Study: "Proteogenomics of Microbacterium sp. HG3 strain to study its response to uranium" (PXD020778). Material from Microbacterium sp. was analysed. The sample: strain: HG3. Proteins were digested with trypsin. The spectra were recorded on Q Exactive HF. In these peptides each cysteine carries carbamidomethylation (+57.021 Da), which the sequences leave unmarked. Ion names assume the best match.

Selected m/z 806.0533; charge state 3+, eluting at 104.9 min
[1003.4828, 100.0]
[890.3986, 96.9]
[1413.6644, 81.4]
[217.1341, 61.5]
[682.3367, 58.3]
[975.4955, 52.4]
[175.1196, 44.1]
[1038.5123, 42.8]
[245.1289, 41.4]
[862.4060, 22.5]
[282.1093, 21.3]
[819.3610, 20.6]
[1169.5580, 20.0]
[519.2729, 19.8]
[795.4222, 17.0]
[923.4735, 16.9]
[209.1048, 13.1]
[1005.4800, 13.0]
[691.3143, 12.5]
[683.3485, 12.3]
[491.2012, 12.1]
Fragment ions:
* 175.1196 = y1+
* 519.2729 = y5+
* 682.3367 = y6+
* 795.4222 = y7+
* 923.4735 = y8+
* 1038.5123 = y9+
* 1169.5580 = y10+
* 1413.6644 = y12+
* 691.3143 = b5+
* 819.3610 = b6+
* 890.3986 = b7+
* 1003.4828 = b8+
* 862.4060 = a7+
* 975.4955 = a8+
* 217.1341 = int PF-CO
* 245.1289 = int PF
* 491.2012 = int PFMD
Best hit: REFEEQAIPFMDQLYAAAMR (0.50) or REFEEQALPFMDQLYAAAMR (0.50)
The sequence fits with Ile and with Leu.
Neutral mass: 2415.138 Da